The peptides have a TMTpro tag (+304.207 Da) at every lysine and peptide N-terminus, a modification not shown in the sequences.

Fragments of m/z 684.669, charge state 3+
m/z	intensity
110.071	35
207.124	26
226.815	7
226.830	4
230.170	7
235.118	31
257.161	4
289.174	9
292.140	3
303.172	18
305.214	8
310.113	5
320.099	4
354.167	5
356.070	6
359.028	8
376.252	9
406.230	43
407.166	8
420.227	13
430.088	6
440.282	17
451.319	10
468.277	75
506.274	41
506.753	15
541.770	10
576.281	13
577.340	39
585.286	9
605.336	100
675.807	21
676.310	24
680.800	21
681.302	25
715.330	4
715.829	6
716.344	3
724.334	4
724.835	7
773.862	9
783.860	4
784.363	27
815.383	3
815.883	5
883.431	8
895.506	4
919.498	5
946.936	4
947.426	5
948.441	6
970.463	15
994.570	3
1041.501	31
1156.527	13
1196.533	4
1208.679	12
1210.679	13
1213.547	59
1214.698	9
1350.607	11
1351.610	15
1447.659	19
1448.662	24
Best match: YHPHGDASVYDTMVR
Assignment confidence: 99%
Other possibilities: none in contention
Mods: only the fixed ones | Calculated mass: 2050.9855 Da | Intensity explained: 76% | Cleavages seen: 11 of 14 | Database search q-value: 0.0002 | Source protein: DNA gyrase subunit A (gyrA, Q6MRR7) | Protein's organism: Bdellovibrio bacteriovorus | Order taken from the database: T12-R15
Fragment annotation: 110.071 is imm. H; 207.124 is int HP-CO; 235.118 is int HP; 257.161 is y2-NH3; 292.140 is int PHG; 303.172 is b2^2; 305.214 is cleaved tag; 310.113 is int HGD; 407.166 is int PHGD; 420.227 is b4^2; 440.282 is a1; 468.277 is b1; 506.274 is y4; 541.770 is b7^2; 576.281 is b8-H2O^2; 577.340 is a2; 585.286 is b8^2; 605.336 is b2; 675.807 is y12^2; 676.310 is y12^2+i; 715.330 is y13-H2O^2; 715.829 is y13-H2O^2+i; 716.344 is b10^2; 724.334 is y13^2; 724.835 is y13^2+i; 773.862 is b11^2; 783.860 is y14-H2O^2; 784.363 is y6; 815.383 is b12-H2O^2; 815.883 is b12-H2O^2+i; 883.431 is y7; 970.463 is y8; 1041.501 is y9; 1156.527 is y10; 1196.533 is y11-NH3; 1213.547 is y11; 1350.607 is y12; 1351.610 is y12+i; 1447.659 is y13; 1448.662 is y13+i

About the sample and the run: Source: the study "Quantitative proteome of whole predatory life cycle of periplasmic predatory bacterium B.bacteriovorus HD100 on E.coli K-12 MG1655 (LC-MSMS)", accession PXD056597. Organism(s): Bdellovibrio bacteriovorus HD100. Sample details: strain: HD100 and K-12 MG1655; material: cell pellet; genotype: wild type; medium: Ca/HEPES buffer. Proteins were digested with trypsin. Instrument = Orbitrap Fusion Lumos.